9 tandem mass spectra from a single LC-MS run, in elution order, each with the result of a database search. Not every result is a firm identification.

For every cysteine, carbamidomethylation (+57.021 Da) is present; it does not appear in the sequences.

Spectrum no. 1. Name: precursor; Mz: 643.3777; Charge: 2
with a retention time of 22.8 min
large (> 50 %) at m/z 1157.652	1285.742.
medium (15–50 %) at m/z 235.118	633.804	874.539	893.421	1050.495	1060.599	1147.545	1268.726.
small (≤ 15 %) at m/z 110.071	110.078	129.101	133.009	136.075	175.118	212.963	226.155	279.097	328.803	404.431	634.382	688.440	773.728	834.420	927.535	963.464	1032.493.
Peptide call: KPGESVTVTVIR
Confidence: strong
Close rivals: none
Modifications: none
Formula: C56H100N16O18
Matched intensity: 53%
Backbone bonds with an ion: 5 of 11
Measured neutral mass: 1284.741 Da
Residues whose order the peaks leave open: G3-E4, S5-V6, T7-I11
Assigned peaks: y1 175.118, b2 226.155, precursor-H2O++ 634.382, y6 688.440, y8 874.539, y10 1060.599, y11 1157.652, precursor 1285.742

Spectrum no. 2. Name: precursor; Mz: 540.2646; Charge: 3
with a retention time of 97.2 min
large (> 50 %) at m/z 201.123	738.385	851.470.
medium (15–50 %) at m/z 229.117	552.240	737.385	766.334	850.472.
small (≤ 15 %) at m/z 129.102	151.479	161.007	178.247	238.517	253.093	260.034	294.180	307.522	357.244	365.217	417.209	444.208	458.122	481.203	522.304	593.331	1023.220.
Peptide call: DHVEAVDIM[+15.9949]LDAFK
Confidence: very strong
Close rivals: none
Modifications: oxidation on M9
Formula: C71H111N17O24S
Matched intensity: 18%
Backbone bonds with an ion: 7 of 13
Measured neutral mass: 1617.772 Da
Residues whose order the peaks leave open: D1-H2, V3-E4, V6-D7, I8-M9, L10-D11, F13-K14
Assigned peaks: y1-H2O 129.102, b2 253.093, y2 294.180, y3 365.217, b4 481.203, b5 552.240, y5 593.331, b7 766.334

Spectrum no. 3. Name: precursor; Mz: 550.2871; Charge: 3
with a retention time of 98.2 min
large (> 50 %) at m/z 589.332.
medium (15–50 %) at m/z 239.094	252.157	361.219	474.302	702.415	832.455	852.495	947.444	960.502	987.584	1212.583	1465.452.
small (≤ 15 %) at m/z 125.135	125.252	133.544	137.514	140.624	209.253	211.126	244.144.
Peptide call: VLEM[+15.9949]SIEELDLSVR
Confidence: strong
Close rivals: none
Modifications: oxidation on M4
Formula: C70H121N17O26S
Matched intensity: 50%
Backbone bonds with an ion: 5 of 13
Measured neutral mass: 1647.839 Da
Residues whose order the peaks leave open: V1-I6, S12-R14
Assigned peaks: y3 361.219, y4 474.302, y5 589.332, y6 702.415, b8 947.444, y8 960.502

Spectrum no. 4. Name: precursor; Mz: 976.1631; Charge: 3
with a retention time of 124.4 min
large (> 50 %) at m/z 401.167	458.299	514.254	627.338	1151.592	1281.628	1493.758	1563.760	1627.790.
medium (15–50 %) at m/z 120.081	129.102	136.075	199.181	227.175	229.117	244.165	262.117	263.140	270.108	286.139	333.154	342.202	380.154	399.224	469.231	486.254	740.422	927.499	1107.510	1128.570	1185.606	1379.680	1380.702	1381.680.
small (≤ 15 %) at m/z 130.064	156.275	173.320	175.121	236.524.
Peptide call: GDLDLIILNFANPDMVGHSGM[+15.9949]LEPTIK
Confidence: strong
Close rivals: none
Modifications: oxidation on M21
Formula: C129H208N32O41S2
Matched intensity: 57%
Backbone bonds with an ion: 9 of 26
Measured neutral mass: 2925.467 Da
Residues whose order the peaks leave open: G1-L3, L8-N12, P13-V16, H18-E23, P24-K27
Assigned peaks: F immonium 120.081, y1-H2O 129.102, internal-LI-CO 199.181, internal-LI 227.175, internal-DL 229.117, internal-NF 262.117, b3 286.139, internal-NFA 333.154, y6-NH3++ 342.202, b4 401.167, y4 458.299, a5 486.254, b5 514.254, b6 627.338, b7 740.422, y10 1128.570, y11 1185.606, b26-H2O++ 1381.680, b14-H2O 1493.758, y15 1627.790

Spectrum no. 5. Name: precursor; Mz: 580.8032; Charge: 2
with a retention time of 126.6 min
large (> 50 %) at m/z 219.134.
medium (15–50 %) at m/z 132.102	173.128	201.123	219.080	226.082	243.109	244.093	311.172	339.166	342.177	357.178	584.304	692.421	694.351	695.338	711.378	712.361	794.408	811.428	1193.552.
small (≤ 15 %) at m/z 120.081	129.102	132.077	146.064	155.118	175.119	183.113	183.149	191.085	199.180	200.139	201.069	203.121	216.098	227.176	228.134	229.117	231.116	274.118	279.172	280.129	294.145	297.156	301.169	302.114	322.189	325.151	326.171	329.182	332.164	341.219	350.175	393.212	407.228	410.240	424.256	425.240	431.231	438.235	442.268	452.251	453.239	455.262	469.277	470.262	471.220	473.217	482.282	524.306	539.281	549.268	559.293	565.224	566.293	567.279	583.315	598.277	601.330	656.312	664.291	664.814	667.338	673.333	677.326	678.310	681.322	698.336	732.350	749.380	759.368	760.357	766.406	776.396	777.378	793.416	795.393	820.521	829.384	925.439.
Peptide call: ENILNQVMSL
Confidence: very strong
Close rivals: none
Modifications: none
Formula: C49H85N13O17S
Matched intensity: 67%
Backbone bonds with an ion: 8 of 9
Measured neutral mass: 1159.592 Da
Residues whose order the peaks leave open: E1-N2
Assigned peaks: y1 132.102, internal-MS-CO 191.085, internal-IL-CO 199.180, internal-NI-CO 200.139, internal-MS-H2O 201.069, y2-H2O 201.123, internal-VM-CO 203.121, a2 216.098, internal-MS 219.080, y2 219.134, b2-H2O 226.082, internal-IL 227.176, internal-NI 228.134, internal-VM 231.116, internal-NQ 243.109, b2 244.093, a3 329.182, y3-H2O 332.164, b3-H2O 339.166, internal-NIL 341.219, internal-NQV 342.177, y3 350.175, b3 357.178, y4-H2O 431.231, a4 442.268, b4-H2O 452.251, b4-NH3 453.239, internal-NILN 455.262, internal-ILNQ 469.277, b4 470.262, internal-NQVM 473.217, y5-H2O 559.293, b5-H2O 566.293, b5-NH3 567.279, b5 584.304, y6-H2O 673.333, b6-H2O 694.351, b6-NH3 695.338, b6 712.361, b7-H2O 793.416, b7-NH3 794.408, b7 811.428, b8-NH3 925.439

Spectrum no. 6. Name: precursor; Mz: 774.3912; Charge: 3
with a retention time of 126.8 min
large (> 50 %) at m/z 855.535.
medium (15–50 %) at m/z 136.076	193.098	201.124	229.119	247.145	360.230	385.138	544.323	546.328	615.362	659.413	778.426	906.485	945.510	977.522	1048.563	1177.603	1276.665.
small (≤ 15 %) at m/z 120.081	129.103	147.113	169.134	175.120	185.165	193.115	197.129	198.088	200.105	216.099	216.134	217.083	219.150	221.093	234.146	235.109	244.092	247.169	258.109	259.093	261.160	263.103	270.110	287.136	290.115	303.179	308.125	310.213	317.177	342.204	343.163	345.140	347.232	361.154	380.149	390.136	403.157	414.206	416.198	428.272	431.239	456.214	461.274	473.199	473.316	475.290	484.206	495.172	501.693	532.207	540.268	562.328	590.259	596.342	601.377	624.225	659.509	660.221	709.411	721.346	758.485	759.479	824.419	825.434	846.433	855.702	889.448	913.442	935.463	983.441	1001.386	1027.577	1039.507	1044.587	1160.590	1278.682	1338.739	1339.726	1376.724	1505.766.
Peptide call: DLLSEYDFPGDDVPVIAGSALK
Confidence: strong
Close rivals: none
Modifications: none
Formula: C105H161N23O36
Matched intensity: 35%
Backbone bonds with an ion: 10 of 21
Measured neutral mass: 2320.152 Da
Residues whose order the peaks leave open: D1-L2, S4-Y6, D7-F8, P9-V13, G18-L21
Assigned peaks: F immonium 120.081, y1-H2O 129.103, Y immonium 136.076, y1 147.113, internal-AGS-H2O 198.088, a2 201.124, internal-AGS 216.099, b2 229.119, internal-PGD 270.110, internal-AGSA 287.136, internal-PVI 310.213, b3 342.204, internal-SEY 380.149, internal-PGDD 385.138, y9++ 428.272, y5 475.290, internal-PGDDV 484.206, internal-SEYD 495.172, b5-H2O 540.268, y6 546.328, y7 659.413, b6 721.346, y8 758.485, y9 855.535, b8 983.441, y14 1338.739

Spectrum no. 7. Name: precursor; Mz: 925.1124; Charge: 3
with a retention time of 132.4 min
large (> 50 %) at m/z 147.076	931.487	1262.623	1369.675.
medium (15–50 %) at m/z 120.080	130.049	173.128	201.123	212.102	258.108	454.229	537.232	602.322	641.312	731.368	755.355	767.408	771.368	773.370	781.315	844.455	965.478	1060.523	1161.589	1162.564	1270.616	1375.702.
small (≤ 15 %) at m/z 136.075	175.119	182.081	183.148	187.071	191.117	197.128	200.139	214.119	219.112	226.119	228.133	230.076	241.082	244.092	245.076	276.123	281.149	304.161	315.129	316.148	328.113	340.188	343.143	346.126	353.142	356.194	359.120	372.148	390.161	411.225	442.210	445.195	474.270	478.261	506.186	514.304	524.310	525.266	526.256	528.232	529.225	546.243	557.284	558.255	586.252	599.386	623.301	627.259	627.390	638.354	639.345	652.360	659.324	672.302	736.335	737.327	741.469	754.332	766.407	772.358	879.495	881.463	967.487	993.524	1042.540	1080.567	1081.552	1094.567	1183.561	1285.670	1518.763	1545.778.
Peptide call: TVDETINPIEAIQNININDEFGGEQ
Confidence: very strong
Close rivals: none
Modifications: none
Formula: C118H185N31O46
Matched intensity: 34%
Backbone bonds with an ion: 12 of 24
Measured neutral mass: 2772.315 Da
Residues whose order the peaks leave open: T1-V2, P8-A11, I12-N18, D19-E20
Assigned peaks: F immonium 120.080, y1-NH3 130.049, y1 147.076, a2 173.128, b2 201.123, internal-GGE 244.092, y2-H2O 258.108, y2 276.123, y3-H2O 315.129, b3 316.148, internal-DET-H2O 328.113, internal-PIE 340.188, internal-DET 346.126, internal-IQN 356.194, internal-NDE 359.120, y4-H2O 372.148, y4 390.161, internal-PIEA 411.225, b4 445.195, internal-NPIE 454.229, internal-NDEF 506.186, internal-PIEAI 524.310, b5-H2O 528.232, y5 537.232, b5 546.243, b6-H2O 641.312, b6 659.324, b7-H2O 755.355, b7 773.370, y7 781.315, b9-H2O 965.478, b11 1183.561
Another precursor seems to contribute: VNDQTNVPVIFGILTTESIEQAVER, charge 3, m/z 924.82; its peaks: y1 175.119, b2 214.119, y2 304.161, y4 474.270, b5 558.255, y5 602.322, y6 731.368, b7 771.368, y7 844.455, y8 931.487, b9 967.487, y9 1060.523, b10 1080.567, y11 1262.623, y12 1375.702

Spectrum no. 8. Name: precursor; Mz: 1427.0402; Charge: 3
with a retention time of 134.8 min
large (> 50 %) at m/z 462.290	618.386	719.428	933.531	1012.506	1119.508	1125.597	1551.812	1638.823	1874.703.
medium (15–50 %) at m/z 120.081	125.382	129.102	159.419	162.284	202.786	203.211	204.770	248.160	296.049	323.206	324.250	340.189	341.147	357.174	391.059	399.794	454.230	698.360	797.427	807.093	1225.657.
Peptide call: DIAKPNEIMLVVDSMTGQDAVNVAESFDDQLDVTGVTLTK
Confidence: weak
Close rivals: none
Measured neutral mass: 4278.099 Da
Assigned peaks: F immonium 120.081, y1-H2O 129.102, y2 248.160, internal-PNE 341.147, internal-NEI 357.174, internal-PNEI 454.230, y4 462.290, y6 618.386, y7 719.428, y9 933.531, b9 1012.506, b10 1125.597, y14 1551.812, y15 1638.823

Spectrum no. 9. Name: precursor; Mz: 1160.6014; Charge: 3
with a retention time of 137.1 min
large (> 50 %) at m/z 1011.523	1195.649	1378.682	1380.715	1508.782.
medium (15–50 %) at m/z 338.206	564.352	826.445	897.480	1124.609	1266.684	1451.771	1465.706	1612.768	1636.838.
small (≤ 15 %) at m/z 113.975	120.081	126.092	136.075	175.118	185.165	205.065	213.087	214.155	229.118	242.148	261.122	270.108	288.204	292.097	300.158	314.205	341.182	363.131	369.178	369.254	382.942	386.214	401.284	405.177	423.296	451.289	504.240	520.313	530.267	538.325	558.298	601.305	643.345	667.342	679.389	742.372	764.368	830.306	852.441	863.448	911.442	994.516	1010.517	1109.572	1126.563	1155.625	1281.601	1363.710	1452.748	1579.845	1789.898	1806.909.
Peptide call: VLGFDAIGTVEAIGPNVTLFSPGDVVFYAGSPNR
Confidence: strong
Close rivals: none
Modifications: none
Formula: C160H243N39O48
Matched intensity: 36%
Backbone bonds with an ion: 12 of 33
Measured neutral mass: 3478.782 Da
Residues whose order the peaks leave open: V1-L19, G23-D24, G30-S31, P32-N33
Assigned peaks: F immonium 120.081, Y immonium 136.075, y1 175.118, a2 185.165, internal-AIG 242.148, internal-PGD 270.108, internal-VTL 314.205, internal-PGDV 369.178, y3 386.214, y5 530.267, y6 601.305, y7 764.368, y8 911.442, y9 1010.517, y19-H2O++ 1011.523, y10 1109.572, y12 1281.601, y13 1378.682, y14 1465.706, y15 1612.768, b17-NH3 1636.838

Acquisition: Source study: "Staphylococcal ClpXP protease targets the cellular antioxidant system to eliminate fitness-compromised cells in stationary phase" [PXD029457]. The sample was obtained from Staphylococcus aureus. Digested with trypsin. Run on Orbitrap Fusion Lumos.